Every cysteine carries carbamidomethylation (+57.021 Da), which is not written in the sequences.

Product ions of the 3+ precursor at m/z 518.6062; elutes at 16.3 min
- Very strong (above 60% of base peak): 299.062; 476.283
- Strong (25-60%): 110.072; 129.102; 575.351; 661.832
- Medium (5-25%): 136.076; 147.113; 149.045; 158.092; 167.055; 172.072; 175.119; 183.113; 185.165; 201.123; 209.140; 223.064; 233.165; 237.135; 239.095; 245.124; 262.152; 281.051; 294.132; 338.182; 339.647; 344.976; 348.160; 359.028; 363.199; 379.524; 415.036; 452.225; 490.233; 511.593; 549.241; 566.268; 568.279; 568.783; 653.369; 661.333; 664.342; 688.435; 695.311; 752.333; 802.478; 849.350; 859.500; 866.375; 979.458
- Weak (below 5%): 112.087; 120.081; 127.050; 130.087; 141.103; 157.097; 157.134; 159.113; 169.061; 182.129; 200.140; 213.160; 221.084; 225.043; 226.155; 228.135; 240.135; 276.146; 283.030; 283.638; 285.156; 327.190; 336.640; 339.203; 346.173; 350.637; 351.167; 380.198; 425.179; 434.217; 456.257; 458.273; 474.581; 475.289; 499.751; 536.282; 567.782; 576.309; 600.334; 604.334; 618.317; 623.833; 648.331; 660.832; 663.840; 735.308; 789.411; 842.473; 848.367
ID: HVTNNEGNLVITSR, near certain
Modifications: none | Chemical formula: C64H108N22O23 | Calculated mass: 1552.7958 Da | Bond coverage: 12 of 13 | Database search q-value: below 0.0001 | Source protein: DNA-directed RNA polymerase subunit beta' (rpoC, B6ENR2) | Neutral mass: 1552.797 Da
Fragment ions: 175.119 is y1 +R | 262.152 is y2 +S | 363.199 is y3 +T | 476.283 is y4 +I | 575.351 is y5 +V | 688.435 is y6 +L | 802.478 is y7 +N | 859.500 is y8 +G | 237.135 is b2 +HV | 338.182 is b3 +T | 452.225 is b4 +N | 566.268 is b5 +N | 283.638 is b5++ | 695.311 is b6 +E | 348.160 is b6++ | 752.333 is b7 +G | 866.375 is b8 +N | 979.458 is b9 +L | 490.233 is b9++ | 158.092 is y1-NH3 | 245.124 is y2-NH3 | 346.173 is y3-NH3 | 458.273 is y4-H2O | 842.473 is y8-NH3 | 434.217 is b4-H2O | 549.241 is b5-NH3 | 339.647 is b6-NH3++ | 735.308 is b7-NH3 | 848.367 is b8-H2O | 849.350 is b8-NH3 | 425.179 is b8-NH3++ | 209.140 is a2 | 172.072 is int(GN) | 183.113 is int(VT-H2O) | 185.165 is int(LV-CO) | 200.140 is int(NL-CO) | 201.123 is int(VT) | 213.160 is int(LV) | 228.135 is int(NL) | 285.156 is int(GNL) | 110.072 is imm(H) | 112.087 is imm(R-NH3)
Probably mixed in: VADHLQVGQEVQTK [z=3] - 147.113 is y1 | 475.289 is y4 | 536.282 is b5 | 604.334 is y5 | 664.342 is b6 | 789.411 is y7

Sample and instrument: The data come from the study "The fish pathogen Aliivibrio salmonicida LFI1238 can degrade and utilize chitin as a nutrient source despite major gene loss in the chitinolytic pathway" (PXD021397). Taxonomy: Aliivibrio salmonicida LFI1238. The peptides result from digestion with trypsin. The measurements used Q Exactive as the mass spectrometer and HCD for fragmentation.